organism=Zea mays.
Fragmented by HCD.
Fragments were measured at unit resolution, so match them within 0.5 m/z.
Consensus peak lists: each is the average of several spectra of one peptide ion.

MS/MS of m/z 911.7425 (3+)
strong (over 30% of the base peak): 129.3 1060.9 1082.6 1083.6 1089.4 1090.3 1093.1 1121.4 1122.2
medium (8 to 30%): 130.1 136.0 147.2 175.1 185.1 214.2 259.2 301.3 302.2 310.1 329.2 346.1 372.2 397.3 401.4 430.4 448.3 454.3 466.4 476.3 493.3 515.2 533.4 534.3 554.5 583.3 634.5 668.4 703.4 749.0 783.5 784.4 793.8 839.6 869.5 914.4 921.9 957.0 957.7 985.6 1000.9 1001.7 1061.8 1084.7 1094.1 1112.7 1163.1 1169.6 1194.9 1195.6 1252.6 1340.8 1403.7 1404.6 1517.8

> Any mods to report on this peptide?
Yes, namely oxidation on M16.

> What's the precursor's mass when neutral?
From (m/z − 1.00728) × 3 we get 2732.206 Da.

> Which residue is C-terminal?
Residue: lysine (K).

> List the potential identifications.
SSGNFGPSSATSHLSM(ox)SPAMSLEGSYK [high]

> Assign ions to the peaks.
129.3 [y1-H2O], 136.0 [immonium Y], 147.2 [y1], 175.1 [b2], 214.2 [b3-H2O], 310.1 [y2], 346.1 [b4], 397.3 [y3], 454.3 [y4], 476.3 [b5-NH3], 493.3 [b5], 583.3 [y5], 914.4 [y8], 921.9 [y17++], 957.0 [y18++], 985.6 [y9], 1000.9 [y19++], 1082.6 [y10], 1121.4 [y22++], 1169.6 [y11], 1194.9 [y23++], 1403.7 [y13], 1404.6 [y13 M+1]